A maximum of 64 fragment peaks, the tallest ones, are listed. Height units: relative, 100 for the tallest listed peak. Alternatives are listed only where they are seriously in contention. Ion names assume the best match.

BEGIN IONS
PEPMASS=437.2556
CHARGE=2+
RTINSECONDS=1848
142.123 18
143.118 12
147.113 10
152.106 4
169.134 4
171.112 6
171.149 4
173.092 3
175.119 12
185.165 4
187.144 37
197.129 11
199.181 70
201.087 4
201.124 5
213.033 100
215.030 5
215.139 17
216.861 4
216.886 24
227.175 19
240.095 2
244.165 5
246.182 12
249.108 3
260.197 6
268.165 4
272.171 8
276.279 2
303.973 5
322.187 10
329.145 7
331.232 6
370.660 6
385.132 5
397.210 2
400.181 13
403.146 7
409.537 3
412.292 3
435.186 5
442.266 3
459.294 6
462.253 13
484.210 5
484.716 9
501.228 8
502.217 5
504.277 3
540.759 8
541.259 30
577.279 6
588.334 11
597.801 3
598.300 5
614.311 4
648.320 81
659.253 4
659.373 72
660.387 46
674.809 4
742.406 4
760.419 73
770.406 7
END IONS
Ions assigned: y1 (147.113); y2 (260.197); y3 (331.232); y4 (459.294); y5 (588.334); y6 (659.373); y7 (760.419); b2 (215.139); b6 (614.311); y4-NH3 (442.266); y7-H2O (742.406); b2-H2O (197.129); b3-H2O (268.165); b4-H2O (397.210); a2 (187.144); int(AEQ) (329.145); int(AEQA) (400.181)
Sequence: ITAEQALK - secure, 98%
Modified residues: none
Chemical formula: C38H68N10O13
Monoisotopic mass: 872.4967 Da
Intensity explained: 32%
Bonds covered: 7 of 7
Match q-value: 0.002
Precursor neutral mass: 872.497 Da
Residues whose order the peaks leave open: none

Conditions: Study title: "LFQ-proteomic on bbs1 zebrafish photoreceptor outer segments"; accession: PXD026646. The sample was sourced from Danio rerio. Protease used: trypsin. Spectra were recorded on Q Exactive HF using HCD fragmentation.